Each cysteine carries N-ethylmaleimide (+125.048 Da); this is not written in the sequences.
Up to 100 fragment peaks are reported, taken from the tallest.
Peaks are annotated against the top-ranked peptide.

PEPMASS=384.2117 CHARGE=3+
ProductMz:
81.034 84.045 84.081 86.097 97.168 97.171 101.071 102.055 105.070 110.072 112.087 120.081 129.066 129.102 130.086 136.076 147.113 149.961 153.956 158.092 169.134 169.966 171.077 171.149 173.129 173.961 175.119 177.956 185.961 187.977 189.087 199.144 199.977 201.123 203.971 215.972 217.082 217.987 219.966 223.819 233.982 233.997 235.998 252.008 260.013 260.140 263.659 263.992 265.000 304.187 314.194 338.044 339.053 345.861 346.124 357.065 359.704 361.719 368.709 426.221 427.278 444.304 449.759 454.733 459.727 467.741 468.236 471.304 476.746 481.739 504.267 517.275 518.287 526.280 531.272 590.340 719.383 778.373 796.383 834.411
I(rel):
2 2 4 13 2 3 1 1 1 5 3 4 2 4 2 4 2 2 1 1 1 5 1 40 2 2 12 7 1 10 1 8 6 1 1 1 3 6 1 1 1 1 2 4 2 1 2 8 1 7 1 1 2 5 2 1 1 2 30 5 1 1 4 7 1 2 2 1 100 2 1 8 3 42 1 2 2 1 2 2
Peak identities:
175.119,y1 +R
444.304,y3 +LR
304.187,y4(2+) +Y
368.709,y5(2+) +E
426.221,y6(2+) +D
476.746,y7(2+) +T
526.280,y8(2+) +V
199.144,b2 +VV
158.092,y1-NH3
314.194,y2-NH3
427.278,y3-NH3
590.340,y4-NH3
719.383,y5-NH3
359.704,y5-H2O(2+)
834.411,y6-NH3
467.741,y7-H2O(2+)
468.236,y7-NH3(2+)
517.275,y8-H2O(2+)
171.149,a2
173.129,internal VT-CO
189.087,internal TD-CO
201.123,internal VT
217.082,internal TD
346.124,internal TDE
84.045,imm(E-H2O)
86.097,imm(L/I)
102.055,imm(E)
112.087,imm(R-NH3)
136.076,imm(Y)
Rank 1: VVTDEYLRR, very strong
Modifications: none | Formula: C50H83N15O16 | Theoretical neutral mass: 1149.6142 Da | Error: -0.8 ppm | Cleavages seen: 7 of 8 | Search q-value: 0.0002 | Protein: N(Alpha)-acetyltransferase 15/16, isoform A (Naa15-16, Q9VWI2) | Residues: 308-316 | Organism: Drosophila melanogaster | Order not fixed by the main ion series: L7-R8

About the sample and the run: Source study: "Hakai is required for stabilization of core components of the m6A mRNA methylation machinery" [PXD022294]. The sample under study is from Drosophila melanogaster. The sample: strain: S2R+; material: cells; genotype: control knockdown (lacZ dsRNA). Peptides were produced with trypsin as the protease. The peptide ions were fragmented by HCD; the mass spectrometer was Q Exactive Plus.